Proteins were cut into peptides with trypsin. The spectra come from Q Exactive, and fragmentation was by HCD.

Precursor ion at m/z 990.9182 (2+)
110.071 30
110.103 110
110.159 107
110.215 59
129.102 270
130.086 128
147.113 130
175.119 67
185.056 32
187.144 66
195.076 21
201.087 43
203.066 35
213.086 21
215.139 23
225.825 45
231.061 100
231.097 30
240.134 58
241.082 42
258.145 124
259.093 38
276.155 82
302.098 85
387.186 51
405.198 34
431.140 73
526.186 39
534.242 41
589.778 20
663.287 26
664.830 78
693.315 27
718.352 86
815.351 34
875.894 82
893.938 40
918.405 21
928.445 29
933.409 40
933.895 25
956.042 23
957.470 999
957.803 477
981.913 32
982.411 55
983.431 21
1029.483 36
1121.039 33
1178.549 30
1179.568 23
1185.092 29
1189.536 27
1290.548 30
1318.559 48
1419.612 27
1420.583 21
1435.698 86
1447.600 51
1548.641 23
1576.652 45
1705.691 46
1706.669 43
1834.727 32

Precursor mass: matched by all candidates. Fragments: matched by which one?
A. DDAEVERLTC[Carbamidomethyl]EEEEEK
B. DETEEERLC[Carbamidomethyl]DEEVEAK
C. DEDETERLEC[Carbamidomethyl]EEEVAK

DDAEVERLTC[Carbamidomethyl]EEEEEK, option A. Matched ions (b and y): 18 for A, 3 for B and 3 for C.

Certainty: 99%
Peaks accounted for:
y1: 147.113
y2: 276.155
y3: 405.198
y4: 534.242
y5: 663.287
y14(2+): 875.894
y15(2+): 933.409
b2: 231.061
b3: 302.098
b4: 431.140
b7: 815.351
b8: 928.445
b9: 1029.483
b11: 1318.559
b12: 1447.600
b13: 1576.652
b14: 1705.691
b15: 1834.727
y1-18: 129.102
y1-17: 130.086
y2-18: 258.145
y3-18: 387.186
a2: 203.066
a12: 1419.612
a13: 1548.641
parent-18(2+): 981.913
parent-17(2+): 982.411